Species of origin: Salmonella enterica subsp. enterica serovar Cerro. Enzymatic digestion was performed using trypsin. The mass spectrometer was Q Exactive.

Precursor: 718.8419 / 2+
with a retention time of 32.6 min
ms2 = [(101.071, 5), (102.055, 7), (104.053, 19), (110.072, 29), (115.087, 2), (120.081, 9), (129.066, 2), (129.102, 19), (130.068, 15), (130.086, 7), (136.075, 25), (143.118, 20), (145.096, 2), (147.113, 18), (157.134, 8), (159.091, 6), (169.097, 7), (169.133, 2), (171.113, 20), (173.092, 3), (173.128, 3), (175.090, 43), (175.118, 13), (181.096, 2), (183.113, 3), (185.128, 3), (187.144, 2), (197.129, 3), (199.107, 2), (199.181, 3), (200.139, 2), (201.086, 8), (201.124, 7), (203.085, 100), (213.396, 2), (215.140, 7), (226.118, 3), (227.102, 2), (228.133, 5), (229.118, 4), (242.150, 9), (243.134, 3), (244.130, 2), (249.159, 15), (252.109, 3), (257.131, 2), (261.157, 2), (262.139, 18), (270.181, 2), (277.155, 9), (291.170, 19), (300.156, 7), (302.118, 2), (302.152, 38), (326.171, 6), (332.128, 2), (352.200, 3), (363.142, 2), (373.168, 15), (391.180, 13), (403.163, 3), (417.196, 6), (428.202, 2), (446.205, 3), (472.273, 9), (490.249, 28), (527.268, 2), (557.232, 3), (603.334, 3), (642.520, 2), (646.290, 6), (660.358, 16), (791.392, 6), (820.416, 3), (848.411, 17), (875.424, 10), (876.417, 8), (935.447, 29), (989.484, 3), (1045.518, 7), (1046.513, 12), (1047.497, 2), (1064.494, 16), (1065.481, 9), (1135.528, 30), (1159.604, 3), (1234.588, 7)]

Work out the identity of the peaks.
147.113 y(1)+ +K, 262.139 y(2)+ +D, 391.180 y(3)+ +E, 490.249 y(4)+ +V, 603.334 y(5)+ +I, 660.358 y(6)+ +G, 791.392 y(7)+ +M, 848.411 y(8)+ +G, 935.447 y(9)+ +S, 1064.494 y(10)+ +E, 1135.528 y(11)+ +A, 1234.588 y(12)+ +V, 203.085 b(2)+ +MA, 302.152 b(3)+ +V, 646.290 b(7)+, 1046.513 b(11)+, 129.102 y(1)-H2O+, 130.086 y(1)-NH3+, 244.130 y(2)-H2O+, 373.168 y(3)-H2O+, 175.090 a(2)+, 143.118 internal AV-CO, 171.113 internal AV, 173.092 internal AE-CO, 201.086 internal AE, 201.124 internal VE-CO, 229.118 internal VE, 242.150 internal AVA, 270.181 internal GIV, 300.156 internal VAE, 102.055 immonium E, 104.053 immonium M

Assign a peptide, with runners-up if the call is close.
#1 MAVAESGMGIVEDK: firm, 99%

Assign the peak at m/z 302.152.
The ion b(3)+ gives the peak at m/z 302.152; it corresponds to the first 3 residues (MAV), charge 1+.

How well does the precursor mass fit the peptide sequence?
The computed m/z is 718.8416; the error is therefore +0.4 ppm.

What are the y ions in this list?
y1, y2, y3, y4, y5, y6, y7, y8, y9, y10, y11 and y12.